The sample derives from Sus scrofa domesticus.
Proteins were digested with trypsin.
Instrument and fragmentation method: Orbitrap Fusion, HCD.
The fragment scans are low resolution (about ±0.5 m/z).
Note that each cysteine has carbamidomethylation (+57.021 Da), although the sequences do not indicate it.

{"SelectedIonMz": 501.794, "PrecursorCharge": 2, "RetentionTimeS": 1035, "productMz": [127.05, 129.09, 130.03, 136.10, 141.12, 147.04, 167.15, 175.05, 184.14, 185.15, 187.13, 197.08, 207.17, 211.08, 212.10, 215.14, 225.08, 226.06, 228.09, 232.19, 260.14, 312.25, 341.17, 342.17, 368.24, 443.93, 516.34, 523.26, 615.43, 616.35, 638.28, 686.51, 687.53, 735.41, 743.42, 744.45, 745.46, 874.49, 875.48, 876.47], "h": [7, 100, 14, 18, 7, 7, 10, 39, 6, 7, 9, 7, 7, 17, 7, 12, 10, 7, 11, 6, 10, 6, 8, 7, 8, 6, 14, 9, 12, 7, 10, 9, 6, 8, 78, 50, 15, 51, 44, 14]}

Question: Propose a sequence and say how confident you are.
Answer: KMGAVLVER, 99%

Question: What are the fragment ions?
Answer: 175.05 -> y1, 232.19 -> a2, 260.14 -> b2, 516.34 -> y4, 615.43 -> y5, 686.51 -> y6, 743.42 -> y7, 874.49 -> y8